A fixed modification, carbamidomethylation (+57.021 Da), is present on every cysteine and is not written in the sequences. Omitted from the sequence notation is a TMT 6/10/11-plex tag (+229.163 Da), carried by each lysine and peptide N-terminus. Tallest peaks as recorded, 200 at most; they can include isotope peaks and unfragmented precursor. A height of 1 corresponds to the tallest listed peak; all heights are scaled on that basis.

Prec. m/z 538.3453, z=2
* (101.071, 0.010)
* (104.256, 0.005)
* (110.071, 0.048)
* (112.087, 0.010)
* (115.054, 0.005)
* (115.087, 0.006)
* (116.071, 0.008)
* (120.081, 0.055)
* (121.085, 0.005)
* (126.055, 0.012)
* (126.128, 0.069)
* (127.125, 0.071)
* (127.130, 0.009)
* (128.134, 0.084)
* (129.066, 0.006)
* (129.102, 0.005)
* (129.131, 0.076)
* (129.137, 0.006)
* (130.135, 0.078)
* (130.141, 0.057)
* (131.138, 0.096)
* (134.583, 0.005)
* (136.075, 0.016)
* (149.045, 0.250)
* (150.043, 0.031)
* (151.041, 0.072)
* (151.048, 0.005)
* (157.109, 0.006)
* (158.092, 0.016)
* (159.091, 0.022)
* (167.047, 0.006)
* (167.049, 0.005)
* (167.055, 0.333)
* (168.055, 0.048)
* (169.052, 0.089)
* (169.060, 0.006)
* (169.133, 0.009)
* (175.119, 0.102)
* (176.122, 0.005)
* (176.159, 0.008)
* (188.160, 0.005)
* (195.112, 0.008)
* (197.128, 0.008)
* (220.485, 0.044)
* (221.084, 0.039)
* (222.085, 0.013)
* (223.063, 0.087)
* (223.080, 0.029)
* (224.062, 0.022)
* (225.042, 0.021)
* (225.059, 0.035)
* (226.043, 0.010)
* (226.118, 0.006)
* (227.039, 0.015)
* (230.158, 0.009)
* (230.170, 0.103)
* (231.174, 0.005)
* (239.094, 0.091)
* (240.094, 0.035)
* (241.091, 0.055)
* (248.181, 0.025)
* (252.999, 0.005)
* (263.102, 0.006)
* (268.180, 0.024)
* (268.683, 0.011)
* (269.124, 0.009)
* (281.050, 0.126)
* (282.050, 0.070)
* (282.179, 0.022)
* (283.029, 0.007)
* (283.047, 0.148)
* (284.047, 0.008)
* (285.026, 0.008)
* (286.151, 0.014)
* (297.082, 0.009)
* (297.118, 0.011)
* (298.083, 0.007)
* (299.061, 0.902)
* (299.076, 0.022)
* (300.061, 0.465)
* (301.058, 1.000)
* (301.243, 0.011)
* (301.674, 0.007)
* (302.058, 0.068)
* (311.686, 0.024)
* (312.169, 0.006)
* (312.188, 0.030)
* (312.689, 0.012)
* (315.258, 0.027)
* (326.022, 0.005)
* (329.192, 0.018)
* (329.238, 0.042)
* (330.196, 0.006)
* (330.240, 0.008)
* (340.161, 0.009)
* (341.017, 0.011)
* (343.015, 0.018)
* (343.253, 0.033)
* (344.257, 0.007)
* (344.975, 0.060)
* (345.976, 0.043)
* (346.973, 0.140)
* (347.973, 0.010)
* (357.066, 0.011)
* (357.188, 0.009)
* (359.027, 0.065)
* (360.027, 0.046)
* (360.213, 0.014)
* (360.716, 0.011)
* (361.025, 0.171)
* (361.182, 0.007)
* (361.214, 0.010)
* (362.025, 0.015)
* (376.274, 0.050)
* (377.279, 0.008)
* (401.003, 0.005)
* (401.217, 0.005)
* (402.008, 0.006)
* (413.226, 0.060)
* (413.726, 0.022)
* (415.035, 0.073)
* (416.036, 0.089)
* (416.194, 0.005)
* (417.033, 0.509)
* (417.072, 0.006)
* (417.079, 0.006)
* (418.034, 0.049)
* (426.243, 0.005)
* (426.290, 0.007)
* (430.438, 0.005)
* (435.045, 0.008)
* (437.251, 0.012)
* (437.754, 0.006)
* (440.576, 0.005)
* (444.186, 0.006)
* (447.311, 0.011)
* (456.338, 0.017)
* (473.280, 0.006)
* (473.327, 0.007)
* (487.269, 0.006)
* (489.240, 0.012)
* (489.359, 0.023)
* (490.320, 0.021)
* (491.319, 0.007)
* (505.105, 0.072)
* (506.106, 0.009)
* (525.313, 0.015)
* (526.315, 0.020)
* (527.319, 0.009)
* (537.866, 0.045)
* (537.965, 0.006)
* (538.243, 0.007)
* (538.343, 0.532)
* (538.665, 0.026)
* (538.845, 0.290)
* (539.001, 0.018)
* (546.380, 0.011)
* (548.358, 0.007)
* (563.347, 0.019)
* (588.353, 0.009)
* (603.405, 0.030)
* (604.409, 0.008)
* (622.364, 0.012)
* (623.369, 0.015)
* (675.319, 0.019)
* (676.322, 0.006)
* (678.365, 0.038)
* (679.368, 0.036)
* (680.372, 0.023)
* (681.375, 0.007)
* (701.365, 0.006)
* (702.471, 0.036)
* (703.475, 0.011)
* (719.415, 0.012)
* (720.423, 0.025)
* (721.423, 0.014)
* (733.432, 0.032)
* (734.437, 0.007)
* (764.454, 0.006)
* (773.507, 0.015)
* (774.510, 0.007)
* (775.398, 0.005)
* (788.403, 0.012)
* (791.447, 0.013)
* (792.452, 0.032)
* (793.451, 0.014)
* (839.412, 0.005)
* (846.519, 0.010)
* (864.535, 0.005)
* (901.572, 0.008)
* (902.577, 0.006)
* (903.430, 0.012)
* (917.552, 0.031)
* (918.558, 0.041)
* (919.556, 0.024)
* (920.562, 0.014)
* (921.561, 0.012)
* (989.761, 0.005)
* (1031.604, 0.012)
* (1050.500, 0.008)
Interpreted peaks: 175.119 (y1 +R), 473.280 (y4 +VAQ), 733.432 (y6 +FL), 343.253 (b1 +I), 490.320 (b2 +F), 603.405 (b3 +L), 702.471 (b4 +V), 773.507 (b5 +A), 901.572 (b6 +Q), 157.109 (y1-H2O), 158.092 (y1-NH3), 286.151 (y2-NH3), 357.188 (y3-NH3), 315.258 (a1), 538.343 (precursor^2+), 101.071 (imm(Q)), 112.087 (imm(R-NH3)), 120.081 (imm(F)), 230.170 (tag ion), 126.128 (reporter), 127.125 (reporter), 127.130 (reporter), 128.134 (reporter), 129.131 (reporter), 129.137 (reporter), 130.135 (reporter), 130.141 (reporter), 131.138 (reporter), 121.085 (imm(F) M+1), 176.122 (y1 M+1), 231.174 (tag ion M+1), 344.257 (b1 M+1), 491.319 (b2 M+1), 538.845 (precursor^2+ M+1), 604.409 (b3 M+1), 703.475 (b4 M+1), 734.437 (y6 M+1), 774.510 (b5 M+1), 902.577 (b6 M+1)
Suggested sequence: IFLVAQR [high]
Mods: only the fixed ones; Theoretical neutral mass: 1074.6753 Da; Error: +0.7 ppm; Matched intensity: 22%; Organism: Oceanidesulfovibrio marinus; Stretches of unproven order: none
Likely interfering peptide: VYGEIVPPPVPGR, charge 3, m/z 536.98; its peaks: 329.192 (y3), 525.313 (y5), 622.364 (y6), 678.365 (b4), 719.415 (y7), 791.447 (b5)

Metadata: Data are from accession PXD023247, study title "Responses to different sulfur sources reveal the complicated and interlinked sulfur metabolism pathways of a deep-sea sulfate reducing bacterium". In terms of species, the sample is from Oceanidesulfovibrio marinus. Conditions of this sample: run type: fraction series; strain: CS1; material: cells. The peptides result from digestion with trypsin. The fragmentation method was HCD, and the measurements were made on Q Exactive Plus.